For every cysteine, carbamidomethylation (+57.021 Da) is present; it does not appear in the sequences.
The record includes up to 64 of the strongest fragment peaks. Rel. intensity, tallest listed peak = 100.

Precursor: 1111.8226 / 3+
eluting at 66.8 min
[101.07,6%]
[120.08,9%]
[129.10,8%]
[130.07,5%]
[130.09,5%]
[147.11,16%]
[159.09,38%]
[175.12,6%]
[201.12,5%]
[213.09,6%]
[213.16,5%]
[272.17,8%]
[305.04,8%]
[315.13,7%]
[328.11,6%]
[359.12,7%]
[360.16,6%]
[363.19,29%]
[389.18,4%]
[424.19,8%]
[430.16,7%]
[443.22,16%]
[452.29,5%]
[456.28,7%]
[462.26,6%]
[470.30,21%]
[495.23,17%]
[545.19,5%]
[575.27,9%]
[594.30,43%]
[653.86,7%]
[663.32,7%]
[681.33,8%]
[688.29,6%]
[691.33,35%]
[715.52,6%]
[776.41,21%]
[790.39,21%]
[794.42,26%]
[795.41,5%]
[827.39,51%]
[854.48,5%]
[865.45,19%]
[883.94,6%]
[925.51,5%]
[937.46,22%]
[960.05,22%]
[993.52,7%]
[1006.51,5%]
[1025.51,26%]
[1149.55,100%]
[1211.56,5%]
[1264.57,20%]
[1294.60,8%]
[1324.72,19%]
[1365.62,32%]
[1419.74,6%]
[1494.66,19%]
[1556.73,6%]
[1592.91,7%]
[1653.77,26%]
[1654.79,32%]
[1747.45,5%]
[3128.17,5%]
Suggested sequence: ASAGHAVSIAQDDAGADDWETDPDFVNDVSEK at M+1, 0.90
Modified residues: none; Chemical formula: C140H206N38O57; Bond coverage: 18 of 31; Protein match: Src substrate cortactin (CTTN, Q14247); Location: 4-35; Protein's organism: Homo sapiens; Order taken from the database: A1-H5, D12-A14, G15-W19, P23-D24, N27-D28, S30-E31
Peak labels: {"y(1)": 147.11, "y(3)": 363.19, "y(4)": 462.26, "y(6)": 691.33, "y(7)": 790.39, "y(8)": 937.46, "y(10)": 1149.55, "y(10) 2+": 575.27, "y(11)": 1264.57, "y(12)": 1365.62, "y(13)": 1494.66, "b(5)": 424.19, "b(6)": 495.23, "b(7)": 594.30, "b(8)": 681.33, "b(9)": 794.42, "b(10)": 865.45, "b(11)": 993.52, "b(14)": 1294.60, "y(1)-H2O": 129.10, "y(1)-NH3": 130.09, "y(2)-NH3 2+": 130.07, "b(8)-H2O": 663.32, "b(9)-H2O": 776.41, "internal-SI": 201.12, "internal-DP": 213.09, "internal-AQD": 315.13, "internal-DPD": 328.11, "internal-QDD": 359.12, "internal-PDF": 360.16, "internal-AQDD": 430.16, "internal-PDFVND": 688.29, "imm(Q)": 101.07, "imm(F)": 120.08, "imm(W)": 159.09}

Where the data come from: This one is from Homo sapiens. Recorded for this sample: material: kidney tissue; method: LC-MS/MS, Q Exactive HF. The proteins underwent trypsin digestion. Fragmentation: HCD.